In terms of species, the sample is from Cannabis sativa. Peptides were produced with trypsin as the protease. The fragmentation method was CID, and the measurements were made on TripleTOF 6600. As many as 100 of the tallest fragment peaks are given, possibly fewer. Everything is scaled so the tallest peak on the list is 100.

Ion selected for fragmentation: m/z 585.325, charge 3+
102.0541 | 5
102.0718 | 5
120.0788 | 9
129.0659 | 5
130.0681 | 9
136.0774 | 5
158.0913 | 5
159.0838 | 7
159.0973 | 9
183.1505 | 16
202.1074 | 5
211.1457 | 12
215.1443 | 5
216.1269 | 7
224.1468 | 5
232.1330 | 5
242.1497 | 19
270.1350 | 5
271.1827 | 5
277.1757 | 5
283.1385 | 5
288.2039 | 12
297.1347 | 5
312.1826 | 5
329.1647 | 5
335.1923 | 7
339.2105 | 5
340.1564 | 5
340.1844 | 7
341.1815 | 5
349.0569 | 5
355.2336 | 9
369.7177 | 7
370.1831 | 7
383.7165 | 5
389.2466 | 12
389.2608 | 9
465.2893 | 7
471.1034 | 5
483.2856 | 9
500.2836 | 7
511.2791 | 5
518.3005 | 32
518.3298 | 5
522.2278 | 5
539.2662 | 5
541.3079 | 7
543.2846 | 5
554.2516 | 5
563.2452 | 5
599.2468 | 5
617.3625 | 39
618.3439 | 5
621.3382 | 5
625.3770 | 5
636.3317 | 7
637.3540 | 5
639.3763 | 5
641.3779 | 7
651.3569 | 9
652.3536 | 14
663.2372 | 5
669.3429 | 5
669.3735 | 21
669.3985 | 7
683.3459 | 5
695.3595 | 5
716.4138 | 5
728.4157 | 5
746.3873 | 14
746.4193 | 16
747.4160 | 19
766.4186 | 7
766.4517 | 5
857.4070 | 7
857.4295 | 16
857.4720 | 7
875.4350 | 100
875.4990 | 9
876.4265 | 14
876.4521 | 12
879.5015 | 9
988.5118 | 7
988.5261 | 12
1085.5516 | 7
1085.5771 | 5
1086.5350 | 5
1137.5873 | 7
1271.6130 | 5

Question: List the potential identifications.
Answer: QLLQWPIEEVETLR
Match confidence: 0.99

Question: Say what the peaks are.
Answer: 102.0541 = imm E | 158.0913 = y1-NH3 | 242.1497 = b2 | 288.2039 = y2 | 340.1844 = PIE internal | 355.2336 = b3 | 389.2466 = y3 | 465.2893 = b4-H2O | 483.2856 = b4 | 500.2836 = y4-H2O | 518.3005 = y4 | 541.3079 = LLQW internal | 543.2846 = y9^2+ | 617.3625 = y5 | 636.3317 = y10^2+ | 641.3779 = a5 | 651.3569 = b5-H2O | 652.3536 = b5-NH3 | 669.3735 = b5 | 746.3873 = y6 | 766.4186 = b6 | 857.4295 = y7-H2O | 875.4350 = y7 | 879.5015 = b7 | 988.5261 = y8 | 1085.5771 = y9 | 1137.5873 = b9

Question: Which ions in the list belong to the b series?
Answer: b2, b3, b4, b5, b6, b7 and b9.

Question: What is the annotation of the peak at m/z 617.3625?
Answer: The ion observed at m/z 617.3625 is y5. It represents the last 5 residues (VETLR), charge 1+.

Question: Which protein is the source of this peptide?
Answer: Beta-fructofuranosidase (LOC115699684, A0A803QKE4), residues 368 to 381; the same sequence is also encoded elsewhere (other genes: 1).

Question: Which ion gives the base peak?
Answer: The ion observed at m/z 875.4350 is y7. It represents the last 7 residues (EEVETLR), charge 1+.